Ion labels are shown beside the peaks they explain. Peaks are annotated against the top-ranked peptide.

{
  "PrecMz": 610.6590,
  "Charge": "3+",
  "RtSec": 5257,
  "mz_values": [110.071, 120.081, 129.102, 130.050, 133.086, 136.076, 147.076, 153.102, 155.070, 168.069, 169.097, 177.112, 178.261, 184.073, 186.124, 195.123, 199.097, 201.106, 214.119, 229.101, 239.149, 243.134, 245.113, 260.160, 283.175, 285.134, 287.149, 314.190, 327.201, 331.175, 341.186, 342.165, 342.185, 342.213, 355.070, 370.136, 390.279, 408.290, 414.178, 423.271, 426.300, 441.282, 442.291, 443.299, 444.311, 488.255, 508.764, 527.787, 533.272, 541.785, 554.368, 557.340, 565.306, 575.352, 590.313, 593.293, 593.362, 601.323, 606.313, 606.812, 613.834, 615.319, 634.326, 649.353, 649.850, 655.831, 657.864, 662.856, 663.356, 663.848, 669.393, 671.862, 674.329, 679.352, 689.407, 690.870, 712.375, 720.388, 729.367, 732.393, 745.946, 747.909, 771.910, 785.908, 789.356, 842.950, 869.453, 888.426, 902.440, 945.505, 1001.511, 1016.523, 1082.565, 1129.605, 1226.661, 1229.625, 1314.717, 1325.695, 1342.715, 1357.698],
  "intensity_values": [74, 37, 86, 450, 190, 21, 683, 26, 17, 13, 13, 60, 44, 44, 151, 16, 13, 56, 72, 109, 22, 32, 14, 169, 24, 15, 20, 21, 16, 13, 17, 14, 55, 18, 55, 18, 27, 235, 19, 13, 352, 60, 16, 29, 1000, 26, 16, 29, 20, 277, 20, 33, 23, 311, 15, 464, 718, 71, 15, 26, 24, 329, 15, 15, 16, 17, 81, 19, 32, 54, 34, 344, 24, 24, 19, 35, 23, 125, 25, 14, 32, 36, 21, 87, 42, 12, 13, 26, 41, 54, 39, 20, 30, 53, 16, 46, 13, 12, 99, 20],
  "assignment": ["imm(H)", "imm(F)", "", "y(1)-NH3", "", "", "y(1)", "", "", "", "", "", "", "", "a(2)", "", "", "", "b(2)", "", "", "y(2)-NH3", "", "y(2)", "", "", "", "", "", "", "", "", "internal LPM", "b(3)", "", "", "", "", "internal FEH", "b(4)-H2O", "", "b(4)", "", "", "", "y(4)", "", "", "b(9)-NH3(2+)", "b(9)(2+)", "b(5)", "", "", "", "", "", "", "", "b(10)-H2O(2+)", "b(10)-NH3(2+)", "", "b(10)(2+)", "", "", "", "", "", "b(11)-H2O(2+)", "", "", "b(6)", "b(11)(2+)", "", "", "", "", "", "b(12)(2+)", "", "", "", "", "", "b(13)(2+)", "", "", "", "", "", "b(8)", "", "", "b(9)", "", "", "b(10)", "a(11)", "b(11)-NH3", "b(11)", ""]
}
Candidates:
1. NVKVLDFEHFLPMLQ (0.99)
Molecular formula: C86H132N20O22S
Monoisotopic mass: 1828.9546 Da
Intensity explained: 40%
Bond coverage: 12 of 14
From protein: Myosin light polypeptide 6 (MYL6, P60660)
Position in protein: 61-75
Residues the ladder does not order: N1-V2, F7-E8

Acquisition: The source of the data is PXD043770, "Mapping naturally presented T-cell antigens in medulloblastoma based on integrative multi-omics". Organism(s): Homo sapiens. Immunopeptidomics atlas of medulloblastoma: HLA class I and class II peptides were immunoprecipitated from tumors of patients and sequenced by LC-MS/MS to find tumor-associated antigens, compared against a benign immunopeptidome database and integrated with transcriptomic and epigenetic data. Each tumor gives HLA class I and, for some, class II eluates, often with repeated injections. Experimental condition: material: brain tumor tissue; clinical group: medulloblastoma; extract: HLA class II immunoprecipitation (Tü39 and L243). Enzyme: none (no digestion step). Instrument used: Orbitrap Fusion Lumos. Fragmentation used: HCD.